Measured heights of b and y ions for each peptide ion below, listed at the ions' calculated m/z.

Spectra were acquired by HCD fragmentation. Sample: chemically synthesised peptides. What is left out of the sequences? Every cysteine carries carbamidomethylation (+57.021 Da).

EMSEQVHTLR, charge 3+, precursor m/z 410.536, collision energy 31
175.119	928	y1
263.658	335	y4²⁺
288.203	164	y2
313.193	120	y5²⁺
377.222	78	y6²⁺
389.251	502	y3
441.743	84	y7²⁺
485.259	403	y8²⁺
526.310	999	y4
550.779	19	y9²⁺
625.378	456	y5
753.437	285	y6
882.479	23	y7

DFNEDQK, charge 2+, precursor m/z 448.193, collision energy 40
147.113	999	y1
263.103	65	b2
275.171	417	y2
390.198	264	y3
519.241	153	y4
633.284	357	y5

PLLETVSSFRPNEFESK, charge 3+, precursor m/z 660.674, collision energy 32
147.113	224	y1
211.144	845	b2
234.145	532	y2
324.228	193	b3
363.187	80	y3
453.271	131	b4
510.256	102	y4
554.318	51	b5
577.285	25	y9²⁺
620.801	27	y10²⁺
664.318	179	y11²⁺
713.852	145	y12²⁺
735.883	36	b13²⁺
764.376	413	y13²⁺
828.897	576	y14²⁺
850.394	83	y7
885.439	999	y15²⁺
917.455	32	b16²⁺
941.981	334	y16²⁺
1006.495	43	y8
1153.564	35	y9
1240.596	61	y10
1327.628	152	y11
1426.696	38	y12

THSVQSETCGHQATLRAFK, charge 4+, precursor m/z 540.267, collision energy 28
147.113	123	y1
239.114	681	b2
277.140	48	b5²⁺
320.656	74	b6²⁺
326.146	98	b3
357.873	37	y9³⁺
385.177	40	b7²⁺
425.214	154	b4
430.224	87	y11³⁺
435.701	25	b8²⁺
463.907	242	y12³⁺
535.932	47	y14³⁺
553.273	230	b5
564.817	336	y10²⁺
578.618	90	y15³⁺
622.295	189	b17³⁺
640.305	139	b6
640.651	116	y17³⁺
644.833	559	y11²⁺
671.318	103	b18³⁺
686.338	125	y18³⁺
695.356	999	y12²⁺
759.878	271	y13²⁺
769.348	116	b7
803.394	646	y14²⁺
806.488	46	y7
867.423	290	y15²⁺
934.547	45	y8

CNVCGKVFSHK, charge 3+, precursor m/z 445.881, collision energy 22
147.113	202	y1
259.640	31	y4²⁺
275.081	296	b2
284.172	33	y2
309.174	111	y5²⁺
360.152	76	b6²⁺
371.204	100	y3
374.149	154	b3
401.732	233	y7²⁺
409.686	64	b7²⁺
481.747	674	y8²⁺
518.272	297	y4
531.282	999	y9²⁺
534.180	56	b4
588.303	520	y10²⁺
591.201	40	b5
595.266	129	b10²⁺
617.341	187	y5
719.296	66	b6
802.457	28	y7
818.365	15	b7
962.488	18	y8
1052.465	17	b9

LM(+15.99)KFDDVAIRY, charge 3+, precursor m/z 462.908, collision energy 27
182.081	43	y1
226.137	8	y3²⁺
261.127	49	b2
261.655	43	y4²⁺
311.190	16	y5²⁺
326.162	41	b5²⁺
338.182	70	y2
383.676	179	b6²⁺
389.222	14	b3
433.210	47	b7²⁺
451.266	320	y3
468.728	7	b8²⁺
522.303	999	y4
536.290	19	b4
563.798	107	y9²⁺
603.321	11	b10²⁺
621.372	117	y5
637.316	305	y10²⁺
651.317	52	b5
736.399	72	y6
766.344	198	b6
851.426	43	y7
865.412	25	b7
936.450	8	b8
998.494	61	y8

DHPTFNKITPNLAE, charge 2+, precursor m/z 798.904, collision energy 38
148.060	79	y1
219.098	55	y2
253.093	999	b2
350.146	36	b3
451.194	15	b4
477.246	51	b8²⁺
543.277	56	y5
644.325	20	y6
712.305	39	b6
840.400	30	b7
1344.716	18	y12

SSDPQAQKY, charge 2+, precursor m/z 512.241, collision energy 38
175.071	389	b2
182.081	460	y1
310.176	434	y2
367.695	671	y6²⁺
425.209	535	y7²⁺
509.272	328	y4
637.330	335	y5
734.383	999	y6

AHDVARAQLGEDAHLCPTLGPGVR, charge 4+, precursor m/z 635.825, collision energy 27
175.119	40	y1
209.103	634	b2
324.130	110	b3
398.737	120	y8²⁺
423.199	21	b4
425.220	45	b8²⁺
428.262	37	y4
478.753	105	y9²⁺
481.762	45	b9²⁺
485.283	115	y5
491.239	265	b14³⁺
528.934	139	b15³⁺
535.295	40	y10²⁺
574.794	35	b11²⁺
582.278	478	b16³⁺
598.367	40	y6
603.824	39	y11²⁺
632.307	565	b12²⁺
639.343	438	y12²⁺
648.311	28	b18³⁺
650.337	16	b6
667.826	126	b13²⁺
699.415	18	y7
706.701	82	y20³⁺
736.355	156	b14²⁺
737.364	50	b21³⁺
739.723	214	y21³⁺
756.371	39	b22³⁺
761.378	24	y14²⁺
778.066	999	y22³⁺
789.888	45	y15²⁺
792.898	35	b15²⁺
796.468	513	y8
846.430	38	y16²⁺
849.433	27	b8
872.913	46	b16²⁺
956.498	211	y9
1069.582	63	y10

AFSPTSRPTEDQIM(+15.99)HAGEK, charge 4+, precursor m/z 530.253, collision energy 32
147.113	172	y1
219.113	564	b2
306.145	131	b3
333.177	156	y3
401.200	136	y7²⁺
404.214	224	y4
541.273	336	y5
572.605	148	y15³⁺
604.956	999	y16³⁺
633.967	554	y17³⁺
686.314	59	y12²⁺
688.308	266	y6
801.392	129	y7
807.881	220	y14²⁺
858.404	501	y15²⁺
906.931	181	y16²⁺